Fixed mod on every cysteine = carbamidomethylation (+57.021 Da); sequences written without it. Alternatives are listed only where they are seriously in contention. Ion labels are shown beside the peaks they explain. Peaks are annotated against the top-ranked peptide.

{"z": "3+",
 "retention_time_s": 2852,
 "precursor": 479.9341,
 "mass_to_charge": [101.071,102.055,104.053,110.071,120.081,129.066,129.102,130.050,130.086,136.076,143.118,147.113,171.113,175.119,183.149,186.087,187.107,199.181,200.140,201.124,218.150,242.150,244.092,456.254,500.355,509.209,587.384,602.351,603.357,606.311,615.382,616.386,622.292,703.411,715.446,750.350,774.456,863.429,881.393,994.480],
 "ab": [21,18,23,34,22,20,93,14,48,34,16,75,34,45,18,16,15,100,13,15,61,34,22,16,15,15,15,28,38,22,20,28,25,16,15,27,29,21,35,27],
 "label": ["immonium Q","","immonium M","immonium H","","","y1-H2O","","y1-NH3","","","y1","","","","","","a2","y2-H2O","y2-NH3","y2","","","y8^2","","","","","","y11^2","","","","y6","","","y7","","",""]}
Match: IIGQDHALQMIAK
Estimated confidence: almost certain
Calculated mass: 1436.7810 Da; Precursor error: -0.3 ppm; Explained intensity: 48%; Cleavages seen: 6 of 12; Neutral mass: 1436.780 Da; Order not fixed by the main ion series: G3-D5, L8-I11

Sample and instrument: The protease here was trypsin. Tandem mass spectra were obtained on Q Exactive by means of HCD fragmentation.